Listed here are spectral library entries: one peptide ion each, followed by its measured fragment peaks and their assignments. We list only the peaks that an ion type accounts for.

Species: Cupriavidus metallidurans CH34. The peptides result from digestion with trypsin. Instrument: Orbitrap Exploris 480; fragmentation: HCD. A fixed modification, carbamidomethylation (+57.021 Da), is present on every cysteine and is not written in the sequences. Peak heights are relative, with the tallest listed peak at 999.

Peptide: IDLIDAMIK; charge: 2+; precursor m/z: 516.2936
129.102 <262> (y1-H2O)
130.086 <114> (y1-NH3)
147.113 <380> (y1)
201.123 <863> (a2)
229.118 <999> (b2)
242.186 <58> (y2-H2O)
260.197 <390> (y2)
300.155 <373> (int(IDA))
314.205 <31> (a3)
316.171 <48> (int(AMI))
318.111 <360> (int(DAM))
342.202 <372> (b3)
391.236 <223> (y3)
413.241 <218> (int(LIDA))
431.196 <367> (int(IDAM))
457.227 <134> (int(DLID))
462.273 <412> (y4)
577.301 <470> (y5)
690.389 <416> (y6)
803.467 <414> (y7)
918.496 <554> (y8)
Match confidence: 99%